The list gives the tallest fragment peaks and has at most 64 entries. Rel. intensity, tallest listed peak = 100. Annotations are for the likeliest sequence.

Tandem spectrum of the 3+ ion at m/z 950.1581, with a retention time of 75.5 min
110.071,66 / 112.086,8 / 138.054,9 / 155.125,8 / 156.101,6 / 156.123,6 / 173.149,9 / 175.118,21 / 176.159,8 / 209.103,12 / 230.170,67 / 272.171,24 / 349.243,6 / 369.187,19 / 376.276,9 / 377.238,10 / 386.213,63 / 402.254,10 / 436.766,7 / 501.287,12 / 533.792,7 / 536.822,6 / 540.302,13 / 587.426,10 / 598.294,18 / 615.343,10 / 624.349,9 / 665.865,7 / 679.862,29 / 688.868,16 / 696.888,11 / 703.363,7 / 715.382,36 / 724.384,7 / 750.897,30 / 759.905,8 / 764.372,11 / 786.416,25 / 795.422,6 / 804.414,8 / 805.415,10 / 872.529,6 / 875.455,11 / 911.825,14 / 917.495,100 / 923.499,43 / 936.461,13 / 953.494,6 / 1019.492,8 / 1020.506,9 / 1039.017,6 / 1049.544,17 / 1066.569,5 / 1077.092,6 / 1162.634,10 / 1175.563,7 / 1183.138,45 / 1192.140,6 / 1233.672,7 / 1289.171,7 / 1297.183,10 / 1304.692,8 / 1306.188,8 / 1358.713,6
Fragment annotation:
- y1 +R, 175.118
- y2 +P, 272.171
- y3 +N, 386.213
- y5 +PD, 598.294
- y8 +AQR, 953.494
- y9 +I, 1066.569
- y9^2+, 533.792
- y13^2+, 696.888
- y16^2+ +VEE, 875.455
- b1 +[TMT6plex]-K[TMT6plex], 587.426
- b3^2+ +SE, 402.254
- b9^2+, 764.372
- y3-NH3, 369.187
- y8-NH3, 936.461
- y9-NH3, 1049.544
- y10-NH3, 1162.634
- y11-NH3, 1233.672
- y12-NH3, 1304.692
- b4-H3PO4, 872.529
- b4-H3PO4^2+, 436.766
- b5-H3PO4^2+, 501.287
- b7-H3PO4^2+, 615.343
- b8-H3PO4, 1358.713
- b8-H3PO4^2+, 679.862
- b9-H3PO4^2+, 715.382
- b10-H3PO4^2+, 750.897
- b11-H3PO4^2+, 786.416
- b15-H2O^2+, 1039.017
- b16-H3PO4^2+, 1077.092
- b18-H3PO4^2+, 1183.138
- precursor-H3PO4^3+, 917.495
- immonium R-NH3, 112.086
- tag ion, 230.170
Possible sequences:
#1 [TMT6plex]-K[TMT6plex]SES[Phospho]EVEEAAAIIAQRPDNPR [more likely than not]
#2 [TMT6plex]-K[TMT6plex]S[Phospho]ESEVEEAAAIIAQRPDNPR [less likely]
Positional isomers that this scan does not fully resolve.
Taxon: Homo sapiens

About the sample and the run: Sample origin: Homo sapiens. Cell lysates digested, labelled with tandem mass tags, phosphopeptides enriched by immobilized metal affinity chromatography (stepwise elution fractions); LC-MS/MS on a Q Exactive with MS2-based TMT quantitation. Enzyme: trypsin. Analysis was carried out on Q Exactive.